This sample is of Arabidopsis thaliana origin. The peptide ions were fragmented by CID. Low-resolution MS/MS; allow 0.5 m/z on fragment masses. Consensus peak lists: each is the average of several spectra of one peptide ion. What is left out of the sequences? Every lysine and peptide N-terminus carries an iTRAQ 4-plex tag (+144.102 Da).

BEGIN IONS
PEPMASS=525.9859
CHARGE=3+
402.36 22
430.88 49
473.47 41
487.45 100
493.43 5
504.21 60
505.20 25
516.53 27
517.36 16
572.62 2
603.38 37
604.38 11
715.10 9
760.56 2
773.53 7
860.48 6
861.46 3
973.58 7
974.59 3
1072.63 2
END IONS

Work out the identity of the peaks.
ion	m/z
y3 +VNK	504.21
y4 +V	603.38
y6 +GI	773.53
y8++ +EE	516.53
b4++	402.36
b5 +G	860.48
b5++	430.88
b6 +I	973.58
b6++	487.45
b7 +V	1072.63
y3 isotope	505.20
y4 isotope	604.38
b5 isotope	861.46
b6 isotope	974.59

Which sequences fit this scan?
KQEEGIVVNK
Certainty: very high
Alternatives: -

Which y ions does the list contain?
y3, y4, y6 and y8.

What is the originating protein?
Ferredoxin--NADP reductase, leaf isozyme 1, chloroplastic (LFNR1, Q9FKW6), residues 68 to 77.

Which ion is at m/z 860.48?
The peak at m/z 860.48 is b5: the first 5 residues (KQEEG), charge 1+.